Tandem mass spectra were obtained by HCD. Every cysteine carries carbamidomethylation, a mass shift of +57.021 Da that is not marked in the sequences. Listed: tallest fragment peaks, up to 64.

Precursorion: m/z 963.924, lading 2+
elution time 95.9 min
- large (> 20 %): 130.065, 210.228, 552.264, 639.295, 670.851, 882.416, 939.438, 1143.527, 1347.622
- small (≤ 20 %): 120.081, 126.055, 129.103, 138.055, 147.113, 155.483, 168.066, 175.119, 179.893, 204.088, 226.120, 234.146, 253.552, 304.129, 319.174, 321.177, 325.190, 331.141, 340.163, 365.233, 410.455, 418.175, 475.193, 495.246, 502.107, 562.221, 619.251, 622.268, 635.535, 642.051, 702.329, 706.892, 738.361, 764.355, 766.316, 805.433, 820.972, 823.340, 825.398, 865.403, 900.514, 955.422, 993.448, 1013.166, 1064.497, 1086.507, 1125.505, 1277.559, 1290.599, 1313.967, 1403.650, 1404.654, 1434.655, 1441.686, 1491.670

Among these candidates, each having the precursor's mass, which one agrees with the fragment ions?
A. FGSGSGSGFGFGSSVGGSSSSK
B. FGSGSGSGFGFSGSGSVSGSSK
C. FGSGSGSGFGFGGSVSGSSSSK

Best fit: C

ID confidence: good
Peak annotations:
m/z 1143.53: y13
m/z 939.44: y11
m/z 639.30: y7
m/z 1347.62: y15
m/z 882.42: y10
m/z 552.26: y6
m/z 120.08: imm. F
m/z 129.10: y1-H2O
m/z 825.40: y9
m/z 475.19: b6-H2O
m/z 1290.60: y14
m/z 766.32: b9-H2O
m/z 1491.67: y17
m/z 1434.66: y16
m/z 1086.51: y12
m/z 321.18: y3
m/z 147.11: y1
m/z 955.42: precursor-NH3(2+)
m/z 738.36: y8
m/z 619.25: b8-H2O
m/z 495.25: y5
m/z 234.15: y2
m/z 823.34: b10-H2O
m/z 562.22: b7-H2O
m/z 331.14: b4-H2O
m/z 418.18: b5-H2O
m/z 622.27: y7-NH3